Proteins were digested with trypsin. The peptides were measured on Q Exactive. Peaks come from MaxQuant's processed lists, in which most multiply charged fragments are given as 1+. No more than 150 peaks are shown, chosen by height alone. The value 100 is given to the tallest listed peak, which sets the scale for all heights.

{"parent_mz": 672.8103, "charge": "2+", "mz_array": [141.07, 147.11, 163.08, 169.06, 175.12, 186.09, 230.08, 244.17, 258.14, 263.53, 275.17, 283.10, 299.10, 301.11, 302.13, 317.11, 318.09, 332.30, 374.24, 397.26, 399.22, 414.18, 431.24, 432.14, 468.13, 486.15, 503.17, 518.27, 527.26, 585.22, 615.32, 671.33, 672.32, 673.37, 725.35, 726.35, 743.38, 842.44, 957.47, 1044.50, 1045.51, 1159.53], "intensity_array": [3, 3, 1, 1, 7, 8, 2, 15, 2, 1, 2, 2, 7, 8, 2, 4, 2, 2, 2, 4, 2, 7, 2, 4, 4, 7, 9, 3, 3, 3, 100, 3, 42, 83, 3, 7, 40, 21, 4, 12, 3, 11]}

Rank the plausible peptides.
ANDSDVQPSGAQR
P(correct): 0.99

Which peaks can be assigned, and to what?
b2-NH3 (169.06) | y1 (175.12) | b2 (186.09) | int. ND (230.08) | b3-H2O (283.10) | int. NDS-H2O (299.10) | b3 (301.11) | int. SDV (302.13) | int. NDS (317.11) | int. DSD (318.09) | y4 (431.24) | b5-NH3 (486.15) | b5 (503.17) | y5 (518.27) | b6-NH3 (585.22) | y6 (615.32) | y7-NH3 (726.35) | y7 (743.38) | y8 (842.44) | y9 (957.47) | y10 (1044.50) | y11 (1159.53)

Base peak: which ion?
Ion y6 is the peak at m/z 615.32: the last 6 residues (PSGAQR), charge 1+.

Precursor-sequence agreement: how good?
The theoretical value, m/z 672.8106, yields a relative error of -0.4 ppm.